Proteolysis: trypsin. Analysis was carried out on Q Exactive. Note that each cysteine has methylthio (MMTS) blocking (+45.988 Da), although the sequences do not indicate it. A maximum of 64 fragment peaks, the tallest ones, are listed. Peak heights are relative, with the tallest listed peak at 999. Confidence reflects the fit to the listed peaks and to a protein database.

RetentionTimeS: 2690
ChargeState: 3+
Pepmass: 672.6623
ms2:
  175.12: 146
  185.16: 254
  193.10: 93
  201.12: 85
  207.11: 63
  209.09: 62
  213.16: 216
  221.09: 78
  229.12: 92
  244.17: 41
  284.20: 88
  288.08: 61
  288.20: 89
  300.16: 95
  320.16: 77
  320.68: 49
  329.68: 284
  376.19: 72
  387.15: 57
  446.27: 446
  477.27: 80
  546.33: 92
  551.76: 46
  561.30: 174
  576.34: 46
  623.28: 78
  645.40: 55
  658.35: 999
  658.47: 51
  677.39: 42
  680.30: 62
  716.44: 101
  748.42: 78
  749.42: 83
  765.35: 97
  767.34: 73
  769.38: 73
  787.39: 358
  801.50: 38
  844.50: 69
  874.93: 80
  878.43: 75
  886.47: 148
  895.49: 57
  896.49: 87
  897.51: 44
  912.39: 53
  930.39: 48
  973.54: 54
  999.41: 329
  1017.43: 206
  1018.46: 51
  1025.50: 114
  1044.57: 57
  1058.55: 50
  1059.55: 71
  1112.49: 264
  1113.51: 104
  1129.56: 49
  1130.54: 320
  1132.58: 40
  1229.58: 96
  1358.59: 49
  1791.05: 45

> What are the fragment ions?
175.12 (y1) | 288.20 (y2) | 446.27 (y4) | 561.30 (y5) | 658.35 (y6) | 329.68 (y6++) | 787.39 (y7) | 886.47 (y8) | 288.08 (b3) | 387.15 (b4) | 623.28 (b6) | 680.30 (b7) | 767.34 (b8) | 930.39 (b9) | 1017.43 (b10) | 1229.58 (b12) | 320.68 (y6-H2O++) | 769.38 (y7-H2O) | 912.39 (b9-H2O) | 999.41 (b10-H2O) | 1112.49 (b11-H2O) | 185.16 (internal-LV-CO) | 201.12 (internal-SL) | 213.16 (internal-LV) | 229.12 (internal-VE)

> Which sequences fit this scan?
DGDVVHGSYSLVEPDGTLR (very strong)

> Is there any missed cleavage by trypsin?
No missed sites.

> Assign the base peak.
The signal at m/z 658.35 is annotated y6: the last 6 residues (PDGTLR), charge 1+.

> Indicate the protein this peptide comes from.
Cuticle protein 7-like (LOC103518903, A0A1S3DI95), residues 70 to 88.

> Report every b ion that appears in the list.
b3, b4, b6, b7, b8, b9, b10 and b12.